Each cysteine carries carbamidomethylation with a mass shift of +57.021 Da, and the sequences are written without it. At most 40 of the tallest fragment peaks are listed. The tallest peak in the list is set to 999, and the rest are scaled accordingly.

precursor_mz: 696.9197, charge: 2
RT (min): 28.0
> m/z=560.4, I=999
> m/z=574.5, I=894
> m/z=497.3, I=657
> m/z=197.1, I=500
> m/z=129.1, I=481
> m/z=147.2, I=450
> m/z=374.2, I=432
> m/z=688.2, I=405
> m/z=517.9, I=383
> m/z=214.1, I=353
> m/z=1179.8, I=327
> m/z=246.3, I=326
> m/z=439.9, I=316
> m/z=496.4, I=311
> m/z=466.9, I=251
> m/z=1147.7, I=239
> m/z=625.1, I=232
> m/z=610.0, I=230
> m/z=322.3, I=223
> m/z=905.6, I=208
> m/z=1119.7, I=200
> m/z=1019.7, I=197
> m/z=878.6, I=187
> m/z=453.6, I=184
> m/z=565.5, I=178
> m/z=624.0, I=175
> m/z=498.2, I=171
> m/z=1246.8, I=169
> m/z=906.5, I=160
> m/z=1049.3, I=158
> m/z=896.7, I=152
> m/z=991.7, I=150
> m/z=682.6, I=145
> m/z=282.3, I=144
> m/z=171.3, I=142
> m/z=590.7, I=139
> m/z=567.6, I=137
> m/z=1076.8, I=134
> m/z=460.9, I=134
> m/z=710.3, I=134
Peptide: GRPADKPALLGAVK (99%)
Mods: none; Molecular formula: C62H109N19O17; Calculated monoisotopic mass: 1391.8249 Da; Bond coverage: 5 of 13; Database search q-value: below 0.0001; Precursor neutral mass: 1391.825 Da; Stretches of unproven order: G1-R2, P3-D5, K6-L10, G11-A12
Matched peaks:
> m/z=560.4, I=999, label=?
> m/z=574.5, I=894, label=b12++
> m/z=497.3, I=657, label=b5
> m/z=197.1, I=500, label=b2-NH3
> m/z=129.1, I=481, label=y1-H2O
> m/z=147.2, I=450, label=y1
> m/z=374.2, I=432, label=y4
> m/z=688.2, I=405, label=p-H2O++
> m/z=517.9, I=383, label=?
> m/z=214.1, I=353, label=b2
> m/z=1179.8, I=327, label=y12
> m/z=246.3, I=326, label=y2
> m/z=439.9, I=316, label=?
> m/z=496.4, I=311, label=?
> m/z=466.9, I=251, label=?
> m/z=1147.7, I=239, label=b12
> m/z=625.1, I=232, label=?
> m/z=610.0, I=230, label=?
> m/z=322.3, I=223, label=?
> m/z=905.6, I=208, label=?
> m/z=1119.7, I=200, label=a12
> m/z=1019.7, I=197, label=b10
> m/z=878.6, I=187, label=a9 or y9-H2O
> m/z=453.6, I=184, label=?
> m/z=565.5, I=178, label=?
> m/z=624.0, I=175, label=b13++
> m/z=498.2, I=171, label=b5 isotope
> m/z=1246.8, I=169, label=b13
> m/z=906.5, I=160, label=?
> m/z=1049.3, I=158, label=?
> m/z=896.7, I=152, label=y9
> m/z=991.7, I=150, label=a10
> m/z=682.6, I=145, label=?
> m/z=282.3, I=144, label=?
> m/z=171.3, I=142, label=?
> m/z=590.7, I=139, label=y12++
> m/z=567.6, I=137, label=?
> m/z=1076.8, I=134, label=?
> m/z=460.9, I=134, label=?
> m/z=710.3, I=134, label=?

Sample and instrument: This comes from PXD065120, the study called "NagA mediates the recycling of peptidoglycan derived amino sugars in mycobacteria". Organism(s): Mycolicibacterium smegmatis. Conditions of this sample: material: whole cells; medium: Middlebrook 7H9; time: mid-exponential phase (OD600 0.8); genotype: wild type. Protein digestion was performed with trypsin. The instrument in this experiment was Orbitrap Fusion. Expect fragment mass errors of up to 0.5 m/z.